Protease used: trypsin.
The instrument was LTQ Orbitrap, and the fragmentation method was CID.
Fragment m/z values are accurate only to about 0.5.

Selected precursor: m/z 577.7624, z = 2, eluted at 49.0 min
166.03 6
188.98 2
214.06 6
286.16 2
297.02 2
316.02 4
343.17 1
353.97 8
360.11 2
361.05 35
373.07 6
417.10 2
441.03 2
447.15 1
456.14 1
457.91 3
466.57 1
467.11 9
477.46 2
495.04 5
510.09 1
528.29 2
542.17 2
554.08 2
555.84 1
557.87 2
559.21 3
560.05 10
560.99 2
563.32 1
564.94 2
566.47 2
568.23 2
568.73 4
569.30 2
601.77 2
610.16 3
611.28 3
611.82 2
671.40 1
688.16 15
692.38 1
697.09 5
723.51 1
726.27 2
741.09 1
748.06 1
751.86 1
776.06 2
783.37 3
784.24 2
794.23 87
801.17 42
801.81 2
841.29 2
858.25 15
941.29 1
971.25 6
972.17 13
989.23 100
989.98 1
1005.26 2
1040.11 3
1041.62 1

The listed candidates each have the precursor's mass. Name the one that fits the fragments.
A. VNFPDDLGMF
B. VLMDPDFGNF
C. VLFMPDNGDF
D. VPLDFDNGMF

It is A, VNFPDDLGMF. Matched fragment ions of the b and y series: 14 for A, 4 for B, 3 for C and 6 for D.

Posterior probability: 0.99
Interpreted peaks: y1 166.03, b2 214.06, y3 353.97, b3 361.05, b4-NH3 441.03, b4 457.91, y4 467.11, precursor-H2O^2+ 568.73, b6 688.16, y6 697.09, y7-H2O 776.06, b7-H2O 783.37, y7 794.23, b7 801.17, b8 858.25, b9-H2O 971.25, b9-NH3 972.17, b9 989.23